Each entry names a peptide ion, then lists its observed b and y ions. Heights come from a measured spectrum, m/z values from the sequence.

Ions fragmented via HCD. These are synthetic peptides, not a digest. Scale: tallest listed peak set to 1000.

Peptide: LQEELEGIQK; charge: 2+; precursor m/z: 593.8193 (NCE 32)
* [147.113, 85] <y1>
* [242.150, 646] <b2>
* [275.171, 197] <y2>
* [344.205, 6] <y6^2>
* [371.193, 100] <b3>
* [388.255, 45] <y3>
* [445.277, 358] <y4>
* [500.235, 43] <b4>
* [537.277, 33] <y9^2>
* [574.320, 250] <y5>
* [613.319, 7] <b5>
* [687.404, 245] <y6>
* [742.362, 4] <b6>
* [799.383, 41] <b7>
* [816.446, 258] <y7>
* [912.467, 7] <b8>
* [945.489, 1000] <y8>
* [1040.526, 3] <b9>
* [1073.547, 51] <y9>

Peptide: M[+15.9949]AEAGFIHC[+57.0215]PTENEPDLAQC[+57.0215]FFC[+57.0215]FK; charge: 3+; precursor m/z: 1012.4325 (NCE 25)
* [147.113, 69] <y1>
* [219.080, 404] <b2>
* [294.181, 103] <y2>
* [348.122, 326] <b3>
* [419.159, 143] <b4>
* [437.200, 22] <b8^2>
* [454.212, 197] <y3>
* [476.181, 45] <b5>
* [517.215, 22] <b9^2>
* [518.723, 38] <y7^2>
* [601.280, 154] <y4>
* [610.783, 15] <y9^2>
* [616.265, 49] <b11^2>
* [623.249, 57] <b6>
* [680.787, 79] <b12^2>
* [716.823, 1000] <y11^2>
* [736.333, 46] <b7>
* [737.808, 162] <b13^2>
* [748.349, 164] <y5>
* [781.344, 50] <y12^2>
* [802.329, 497] <b14^2>
* [838.366, 19] <y13^2>
* [850.856, 20] <b15^2>
* [873.392, 76] <b8>
* [908.369, 399] <b16^2>
* [908.379, 399] <y6>
* [964.911, 96] <b17^2>
* [1000.430, 76] <b18^2>
* [1001.937, 46] <y16^2>
* [1033.423, 106] <b9>
* [1036.438, 340] <y7>
* [1064.459, 37] <b19^2>
* [1081.953, 34] <y17^2>
* [1107.475, 368] <y8>
* [1150.482, 81] <y18^2>
* [1207.024, 38] <y19^2>
* [1218.009, 22] <b21^2>
* [1220.559, 112] <y9>
* [1231.523, 31] <b11>
* [1280.558, 35] <y20^2>
* [1309.069, 130] <y21^2>
* [1335.586, 88] <y10>
* [1344.588, 153] <y22^2>
* [1360.566, 99] <b12>
* [1409.109, 74] <y23^2>
* [1432.639, 682] <y11>
* [1444.627, 20] <y24^2>
* [1474.609, 54] <b13>
* [1561.681, 41] <y12>
* [1603.652, 233] <b14>
* [1675.724, 44] <y13>

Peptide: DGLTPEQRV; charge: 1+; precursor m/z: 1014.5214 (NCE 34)
* [274.187, 32] <y2>
* [286.140, 52] <b3>
* [387.187, 57] <b4>
* [402.246, 335] <y3>
* [484.240, 5] <b5>
* [531.289, 6] <y4>
* [613.283, 13] <b6>
* [628.341, 115] <y5>
* [729.389, 17] <y6>
* [741.341, 7] <b7>
* [842.473, 9] <y7>
* [897.442, 65] <b8>
* [899.495, 1000] <y8>

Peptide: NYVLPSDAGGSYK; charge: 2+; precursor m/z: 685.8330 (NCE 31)
* [147.113, 33] <y1>
* [278.114, 564] <b2>
* [310.176, 15] <y2>
* [377.182, 813] <b3>
* [397.208, 26] <y3>
* [441.204, 112] <y9^2>
* [454.230, 39] <y4>
* [490.266, 24] <b4>
* [497.746, 22] <y10^2>
* [511.251, 75] <y5>
* [582.288, 144] <y6>
* [628.812, 43] <y12^2>
* [697.315, 48] <y7>
* [784.347, 68] <y8>
* [881.400, 1000] <y9>
* [994.484, 413] <y10>
* [1093.552, 206] <y11>
* [1224.553, 2] <b12>
* [1256.616, 12] <y12>

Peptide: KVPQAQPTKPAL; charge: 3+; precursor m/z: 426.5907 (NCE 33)
* [132.102, 113] <y1>
* [203.139, 49] <y2>
* [227.145, 335] <b4^2>
* [228.171, 238] <b2>
* [262.663, 195] <b5^2>
* [265.171, 12] <y5^2>
* [300.192, 908] <y3>
* [313.697, 419] <y6^2>
* [325.223, 115] <b3>
* [326.692, 71] <b6^2>
* [413.245, 15] <y8^2>
* [428.287, 322] <y4>
* [453.282, 761] <b4>
* [477.274, 28] <y9^2>
* [524.319, 264] <b5>
* [525.801, 29] <y10^2>
* [529.334, 152] <y5>
* [626.387, 1000] <y6>
* [652.378, 28] <b6>
* [825.483, 11] <y8>

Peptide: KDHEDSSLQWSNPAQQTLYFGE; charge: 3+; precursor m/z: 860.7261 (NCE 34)
* [148.060, 674] <y1>
* [205.082, 1000] <y2>
* [244.129, 27] <b2>
* [352.150, 527] <y3>
* [381.188, 57] <b3>
* [400.164, 46] <b7^2>
* [456.707, 78] <b8^2>
* [510.231, 58] <b4>
* [515.214, 103] <y4>
* [520.736, 190] <b9^2>
* [613.775, 123] <b10^2>
* [625.258, 94] <b5>
* [657.291, 81] <b11^2>
* [712.290, 43] <b6>
* [714.313, 130] <b12^2>
* [762.839, 58] <b13^2>
* [798.358, 78] <b14^2>
* [799.322, 125] <b7>
* [862.387, 98] <b15^2>
* [912.406, 213] <b8>
* [926.416, 49] <b16^2>
* [976.940, 59] <b17^2>
* [1033.482, 84] <b18^2>
* [1040.464, 286] <b9>
* [1153.552, 28] <y10>
* [1226.538, 63] <y21^2>
* [1226.544, 63] <b10>
* [1427.619, 56] <b12>

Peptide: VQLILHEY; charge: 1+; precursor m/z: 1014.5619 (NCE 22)
* [228.134, 62] <b2>
* [341.218, 106] <b3>
* [448.183, 788] <y3>
* [454.302, 152] <b4>
* [561.267, 451] <y4>
* [567.386, 138] <b5>
* [674.351, 161] <y5>
* [704.445, 759] <b6>
* [787.435, 131] <y6>
* [833.488, 1000] <b7>

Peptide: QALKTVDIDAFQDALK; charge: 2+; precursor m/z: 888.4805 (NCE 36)
* [147.113, 938] <y1>
* [200.103, 718] <b2>
* [260.197, 173] <y2>
* [313.187, 643] <b3>
* [331.234, 288] <y3>
* [446.261, 1000] <y4>
* [574.320, 297] <y5>
* [721.388, 432] <y6>
* [792.425, 418] <y7>
* [907.452, 463] <y8>
* [1020.536, 385] <y9>
* [1135.563, 415] <y10>
* [1234.631, 416] <y11>
* [1335.679, 444] <y12>

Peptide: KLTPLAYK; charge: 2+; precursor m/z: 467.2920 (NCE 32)
* [147.113, 1000] <y1>
* [242.186, 239] <b2>
* [310.176, 251] <y2>
* [381.213, 230] <y3>
* [494.297, 98] <y4>
* [591.350, 612] <y5>
* [624.408, 104] <b6>
* [692.398, 676] <y6>
* [805.482, 395] <y7>

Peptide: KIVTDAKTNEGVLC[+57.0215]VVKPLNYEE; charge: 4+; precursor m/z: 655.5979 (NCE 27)
* [148.060, 1000] <y1>
* [242.186, 49] <b2>
* [277.103, 88] <y2>
* [341.255, 55] <b3>
* [440.166, 49] <y3>
* [457.261, 36] <b13^3>
* [557.329, 41] <b5>
* [579.312, 51] <b11^2>
* [628.366, 37] <b6>
* [628.846, 263] <b12^2>
* [685.388, 244] <b13^2>
* [689.394, 75] <b19^3>
* [727.408, 193] <b20^3>
* [765.403, 195] <b14^2>
* [781.763, 244] <b21^3>
* [814.937, 248] <b15^2>
* [864.472, 206] <b16^2>
* [1090.609, 84] <b20^2>

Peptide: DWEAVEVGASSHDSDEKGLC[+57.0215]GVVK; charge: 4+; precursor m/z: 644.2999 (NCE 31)
* [147.113, 290] <y1>
* [173.128, 124] <y3^2>
* [246.181, 95] <y2>
* [302.114, 660] <b2>
* [402.271, 43] <y4>
* [430.755, 32] <y8^2>
* [431.156, 240] <b3>
* [495.276, 87] <y9^2>
* [502.193, 108] <b4>
* [562.302, 53] <y5>
* [582.609, 111] <y17^3>
* [596.306, 101] <y11^2>
* [615.632, 128] <y18^3>
* [675.386, 84] <y6>
* [691.669, 80] <y20^3>
* [715.348, 88] <y21^3>
* [722.348, 175] <y13^2>
* [732.407, 245] <y7>
* [758.362, 85] <y22^3>
* [765.865, 121] <y14^2>
* [809.380, 344] <y15^2>
* [820.388, 43] <y23^3>
* [844.899, 159] <y16^2>
* [873.410, 1000] <y17^2>
* [922.944, 456] <y18^2>
* [987.465, 352] <y19^2>
* [1037.000, 54] <y20^2>
* [1191.604, 51] <y11>
* [1306.631, 73] <y12>

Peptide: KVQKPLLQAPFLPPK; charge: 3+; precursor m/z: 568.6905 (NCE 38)
* [147.113, 91] <y1>
* [171.113, 9] <y3^2>
* [228.171, 34] <b2>
* [244.166, 394] <y2>
* [341.218, 1000] <y3>
* [349.715, 61] <y6^2>
* [356.229, 70] <b3>
* [404.276, 10] <b7^2>
* [454.302, 61] <y4>
* [468.305, 14] <b8^2>
* [484.324, 53] <b4>
* [503.824, 33] <b9^2>
* [552.350, 40] <b10^2>
* [581.377, 11] <b5>
* [601.371, 30] <y5>
* [625.885, 37] <b11^2>
* [674.921, 6] <y12^2>
* [682.427, 9] <b12^2>
* [694.461, 27] <b6>
* [698.424, 136] <y6>
* [769.461, 58] <y7>
* [788.485, 6] <y14^2>
* [807.545, 24] <b7>
* [897.519, 23] <y8>
* [935.604, 23] <b8>
* [1006.641, 30] <b9>
* [1010.603, 15] <y9>
* [1123.687, 6] <y10>
* [1220.740, 25] <y11>
* [1250.762, 10] <b11>

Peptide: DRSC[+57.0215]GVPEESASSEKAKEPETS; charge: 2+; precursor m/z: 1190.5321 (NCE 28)
* [433.193, 321] <y4>
* [562.235, 84] <y5>
* [675.288, 286] <b6>
* [690.330, 149] <y6>
* [761.368, 98] <y7>
* [845.870, 61] <b16^2>
* [889.463, 66] <y8>
* [901.383, 85] <b8>
* [909.918, 403] <b17^2>
* [974.439, 1000] <b18^2>
* [1030.426, 71] <b9>
* [1087.487, 155] <b20^2>
* [1133.019, 449] <y21^2>
* [1138.011, 319] <b21^2>